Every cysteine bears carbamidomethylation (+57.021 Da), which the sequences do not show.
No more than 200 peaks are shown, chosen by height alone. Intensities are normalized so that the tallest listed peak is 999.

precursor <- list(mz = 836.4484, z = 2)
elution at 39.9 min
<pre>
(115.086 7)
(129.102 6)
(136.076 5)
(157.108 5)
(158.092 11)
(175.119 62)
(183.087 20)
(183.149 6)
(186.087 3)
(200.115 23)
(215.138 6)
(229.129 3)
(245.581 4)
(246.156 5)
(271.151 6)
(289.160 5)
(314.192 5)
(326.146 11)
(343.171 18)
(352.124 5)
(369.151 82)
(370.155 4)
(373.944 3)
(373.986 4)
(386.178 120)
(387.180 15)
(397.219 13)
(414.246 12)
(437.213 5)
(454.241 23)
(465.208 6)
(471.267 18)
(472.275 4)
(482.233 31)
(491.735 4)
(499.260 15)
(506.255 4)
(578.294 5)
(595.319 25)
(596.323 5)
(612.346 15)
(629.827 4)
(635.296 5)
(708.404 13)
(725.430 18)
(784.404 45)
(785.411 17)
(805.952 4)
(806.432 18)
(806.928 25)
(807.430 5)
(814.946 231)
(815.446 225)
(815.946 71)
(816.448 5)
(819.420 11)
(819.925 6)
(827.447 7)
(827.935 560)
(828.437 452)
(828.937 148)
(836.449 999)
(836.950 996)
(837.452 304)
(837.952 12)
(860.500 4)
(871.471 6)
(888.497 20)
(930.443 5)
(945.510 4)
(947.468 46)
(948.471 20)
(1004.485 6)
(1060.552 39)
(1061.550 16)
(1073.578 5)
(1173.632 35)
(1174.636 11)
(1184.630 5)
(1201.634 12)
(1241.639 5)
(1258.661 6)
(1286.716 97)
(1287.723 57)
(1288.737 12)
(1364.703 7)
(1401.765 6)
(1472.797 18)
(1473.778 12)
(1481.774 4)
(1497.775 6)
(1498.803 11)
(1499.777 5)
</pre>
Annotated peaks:
175.119 → y1
246.156 → y2
414.246 → y4
471.267 → y5
784.404 → y8
947.468 → y9
1060.552 → y10
1173.632 → y11
1286.716 → y12
1401.765 → y13
1472.797 → y14
200.115 → b1
271.151 → b2
386.178 → b3
499.260 → b4
612.346 → b5
725.430 → b6
888.497 → b7
945.510 → b8
1073.578 → b9
1201.634 → b10
1258.661 → b11
629.827 → b11++
1497.775 → b14
157.108 → y1-H2O
158.092 → y1-NH3
229.129 → y2-NH3
397.219 → y4-NH3
454.241 → y5-NH3
930.443 → y9-NH3
369.151 → b3-NH3
482.233 → b4-NH3
595.319 → b5-NH3
708.404 → b6-NH3
871.471 → b7-NH3
1241.639 → b11-NH3
860.500 → a7
827.447 → prec-H2O++
827.935 → prec-NH3++
836.449 → prec++
186.087 → internal GQ
136.076 → Imm-Y
370.155 → b3-NH3 13C
387.180 → b3 13C
472.275 → y5 13C
596.323 → b5-NH3 13C
785.411 → y8 13C
828.437 → prec-NH3++ 13C
828.937 → prec-NH3++ 13C2
836.950 → prec++ 13C
837.452 → prec++ 13C2
837.952 → prec++ 13C3
948.471 → y9 13C
1061.550 → y10 13C
1174.636 → y11 13C
1287.723 → y12 13C
1288.737 → y12 13C2
Putative IDs:
1. [+43.0058]-RADILLYGQQGPAAR, 0.90
Modifications: carbamylation on the N-terminus | Monoisotopic mass: 1670.8853 Da | Backbone bonds with an ion: 13 of 14 | Source protein: Soluble lytic murein transglycosylase SdpA (sdpA, A0A0H3C7P1) | Species: Caulobacter vibrioides | Measured neutral mass: 1670.882 Da | Residues whose order the peaks leave open: P12-A13

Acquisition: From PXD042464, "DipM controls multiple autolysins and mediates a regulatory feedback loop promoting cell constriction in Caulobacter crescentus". The sample was prepared from Caulobacter vibrioides. The sample: strain: NA1000 derivative; material: cells; extract: anti-FLAG co-immunoprecipitation after formaldehyde crosslinking. Proteolysis: trypsin. How were the spectra acquired? On Q Exactive Plus, using HCD.